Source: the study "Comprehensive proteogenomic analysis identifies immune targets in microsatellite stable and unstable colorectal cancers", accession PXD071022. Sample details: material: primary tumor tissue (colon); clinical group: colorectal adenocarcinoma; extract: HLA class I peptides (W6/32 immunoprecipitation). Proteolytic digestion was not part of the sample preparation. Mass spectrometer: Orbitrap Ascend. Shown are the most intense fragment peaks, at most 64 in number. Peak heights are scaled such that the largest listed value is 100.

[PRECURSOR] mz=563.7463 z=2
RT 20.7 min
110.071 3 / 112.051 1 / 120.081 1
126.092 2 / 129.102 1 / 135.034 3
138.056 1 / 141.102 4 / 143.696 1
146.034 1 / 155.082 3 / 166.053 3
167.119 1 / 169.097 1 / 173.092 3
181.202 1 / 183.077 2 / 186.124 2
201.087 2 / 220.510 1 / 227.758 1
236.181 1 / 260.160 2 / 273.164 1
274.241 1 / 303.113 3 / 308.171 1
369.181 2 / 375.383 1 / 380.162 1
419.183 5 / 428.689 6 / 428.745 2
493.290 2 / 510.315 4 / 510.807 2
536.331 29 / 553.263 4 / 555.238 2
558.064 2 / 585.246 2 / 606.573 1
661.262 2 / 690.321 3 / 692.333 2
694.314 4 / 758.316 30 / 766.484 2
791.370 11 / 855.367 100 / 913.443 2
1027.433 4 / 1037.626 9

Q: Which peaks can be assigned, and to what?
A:
855.367: y8
758.316: y7
791.370: y8-CH4SO
419.183: y8-H2O(2+)
553.263: int PPGSVD
141.102: int AP-CO
694.314: y7-CH4SO
173.092: a2
155.082: int PG
303.113: y2
166.053: y1
110.071: immonium H
661.262: y6
555.238: prec-NH3(2+)
183.077: b2-H2O
201.087: b2
369.181: b4
169.097: int AP

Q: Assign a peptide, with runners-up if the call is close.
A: EAAPPGSVDHM(ox), 99%